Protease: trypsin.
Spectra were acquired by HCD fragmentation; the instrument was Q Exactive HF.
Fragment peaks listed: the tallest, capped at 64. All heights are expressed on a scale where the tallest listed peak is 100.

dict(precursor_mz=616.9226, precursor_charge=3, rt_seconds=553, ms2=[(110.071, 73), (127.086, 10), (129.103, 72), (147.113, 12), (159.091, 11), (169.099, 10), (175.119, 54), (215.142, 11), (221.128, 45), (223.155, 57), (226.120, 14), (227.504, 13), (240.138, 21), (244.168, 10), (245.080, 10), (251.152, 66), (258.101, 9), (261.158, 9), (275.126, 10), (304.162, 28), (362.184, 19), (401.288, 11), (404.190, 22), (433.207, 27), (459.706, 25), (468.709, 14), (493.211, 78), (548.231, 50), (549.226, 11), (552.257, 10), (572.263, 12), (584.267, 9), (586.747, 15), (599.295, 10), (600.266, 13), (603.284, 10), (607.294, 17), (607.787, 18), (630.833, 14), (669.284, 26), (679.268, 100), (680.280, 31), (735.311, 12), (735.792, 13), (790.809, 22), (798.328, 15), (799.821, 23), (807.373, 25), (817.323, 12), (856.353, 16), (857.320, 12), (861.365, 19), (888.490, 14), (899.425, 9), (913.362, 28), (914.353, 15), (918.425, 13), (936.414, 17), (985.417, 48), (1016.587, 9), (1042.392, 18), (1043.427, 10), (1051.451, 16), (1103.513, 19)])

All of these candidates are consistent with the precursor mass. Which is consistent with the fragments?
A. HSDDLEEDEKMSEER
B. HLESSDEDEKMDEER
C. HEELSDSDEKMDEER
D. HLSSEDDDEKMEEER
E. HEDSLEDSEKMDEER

Answer: B, HLESSDEDEKMDEER.

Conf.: 99%
Peak annotations: y1 at 175.119 | y2 at 304.162 | y3 at 433.207 | y4 at 548.231 | y5 at 679.268 | y6 at 807.373 | y6++ at 404.190 | y7 at 936.414 | y7++ at 468.709 | y8 at 1051.451 | y13++ at 799.821 | y14++ at 856.353 | b2 at 251.152 | b6 at 669.284 | b7 at 798.328 | b8 at 913.362 | b9 at 1042.392 | y7-H2O++ at 459.706 | y13-H2O++ at 790.809 | b3-H2O at 362.184 | a2 at 223.155 | int DE at 245.080 | imm H at 110.071